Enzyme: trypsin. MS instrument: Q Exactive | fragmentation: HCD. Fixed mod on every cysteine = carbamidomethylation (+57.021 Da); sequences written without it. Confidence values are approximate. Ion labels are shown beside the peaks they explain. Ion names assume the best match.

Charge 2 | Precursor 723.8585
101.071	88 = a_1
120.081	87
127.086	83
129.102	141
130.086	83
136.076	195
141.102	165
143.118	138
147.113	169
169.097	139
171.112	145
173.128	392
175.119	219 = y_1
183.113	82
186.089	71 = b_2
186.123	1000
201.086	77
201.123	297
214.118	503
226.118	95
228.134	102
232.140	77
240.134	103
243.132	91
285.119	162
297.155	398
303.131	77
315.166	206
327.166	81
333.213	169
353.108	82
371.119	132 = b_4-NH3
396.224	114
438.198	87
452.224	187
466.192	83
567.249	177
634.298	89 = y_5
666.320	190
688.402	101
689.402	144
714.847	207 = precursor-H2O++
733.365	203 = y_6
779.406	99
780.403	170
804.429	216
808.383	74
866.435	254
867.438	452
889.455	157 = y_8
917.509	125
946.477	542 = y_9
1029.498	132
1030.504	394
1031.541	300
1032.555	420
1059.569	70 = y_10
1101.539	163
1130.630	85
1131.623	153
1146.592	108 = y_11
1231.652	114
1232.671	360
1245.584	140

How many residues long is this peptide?
It has 14 residues.

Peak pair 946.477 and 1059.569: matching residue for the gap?
The spacing comes out at 113.092. That corresponds to leucine or isoleucine (L/I), residue mass 113.084.

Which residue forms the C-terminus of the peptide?
R, arginine.

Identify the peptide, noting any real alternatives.
#1 QGDSLGGVVECVAR (90%)
Further peaks fit a co-eluting peptide: LSGSAYSLVDYNR, charge 2, m/z 722.86; its peaks: 201.12: b_2; 452.22: y_3; 567.25: y_4; 666.32: y_5; 779.41: y_6; 866.44: y_7; 1029.50: y_8